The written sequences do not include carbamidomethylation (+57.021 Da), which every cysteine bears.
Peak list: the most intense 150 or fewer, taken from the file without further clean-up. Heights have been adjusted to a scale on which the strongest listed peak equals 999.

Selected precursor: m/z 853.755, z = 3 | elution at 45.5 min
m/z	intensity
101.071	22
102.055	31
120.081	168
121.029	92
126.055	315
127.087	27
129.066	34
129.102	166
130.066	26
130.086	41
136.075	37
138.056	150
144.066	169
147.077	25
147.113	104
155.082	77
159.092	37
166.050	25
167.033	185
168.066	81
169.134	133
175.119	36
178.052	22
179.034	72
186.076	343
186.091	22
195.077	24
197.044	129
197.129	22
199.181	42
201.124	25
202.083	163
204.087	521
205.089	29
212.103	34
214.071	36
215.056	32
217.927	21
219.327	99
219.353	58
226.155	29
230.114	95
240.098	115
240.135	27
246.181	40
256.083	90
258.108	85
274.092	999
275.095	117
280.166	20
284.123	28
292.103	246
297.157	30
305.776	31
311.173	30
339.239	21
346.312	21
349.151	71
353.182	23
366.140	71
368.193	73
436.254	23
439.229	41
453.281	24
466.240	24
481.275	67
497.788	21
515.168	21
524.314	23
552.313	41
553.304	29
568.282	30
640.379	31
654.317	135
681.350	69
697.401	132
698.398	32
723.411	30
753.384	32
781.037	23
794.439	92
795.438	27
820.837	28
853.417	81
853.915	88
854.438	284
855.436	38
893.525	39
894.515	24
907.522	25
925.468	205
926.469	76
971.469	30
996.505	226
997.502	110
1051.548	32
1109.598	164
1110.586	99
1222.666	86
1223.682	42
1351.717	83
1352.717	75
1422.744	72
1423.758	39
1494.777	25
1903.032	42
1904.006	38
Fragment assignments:
y1 +R 175.119
y4 +GFS 466.240
y6 +ST 654.317
y7 +V 753.384
y9 +AT 925.468
y10 +A 996.505
y11 +L 1109.598
y12 +L 1222.666
y13 +E 1351.717
y14 +A 1422.744
b6 481.275
b7 +A 552.313
b8 +E 681.350
b9 +L 794.439
b10 +L 907.522
y7-H2O(2+) 368.193
a6 453.281
a7 524.314
HexNAc fragment 138.056
HexNAc fragment 144.066
HexNAc-2H2O 168.066
HexNAc-H2O 186.076
HexNAc 204.087
NeuAc-H2O 274.092
NeuAc 292.103
HexHexNAc 366.140
Y0 1903.032
int(AG-CO) 101.071
int(GP-CO) 127.087
int(AG) 129.066
int(GP) 155.082
int(TV) 201.124
int(PAA) 240.135
int(AGPA) 297.157
int(PAAA) 311.173
imm(E) 102.055
imm(F) 120.081
HexNAc M+1 205.089
NeuAc-H2O M+1 275.095
b9 M+1 795.438
y9 M+1 926.469
y10 M+1 997.502
y13 M+1 1352.717
y14 M+1 1423.758
Proposed sequence: LAGPAAAELLAATVSTGFSR with O-linked sugar of composition HexNAc1Hex1NeuAc1 (+656.228 Da) (unlocalised) [90%]
Measured neutral mass: 2558.243 Da

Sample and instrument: Sampled organism(s): Homo sapiens. Recorded for this sample: material: HDL from plasma; clinical group: hemodialysis, non-diabetic. Protease for the digest: trypsin. Analysis was carried out on Q Exactive.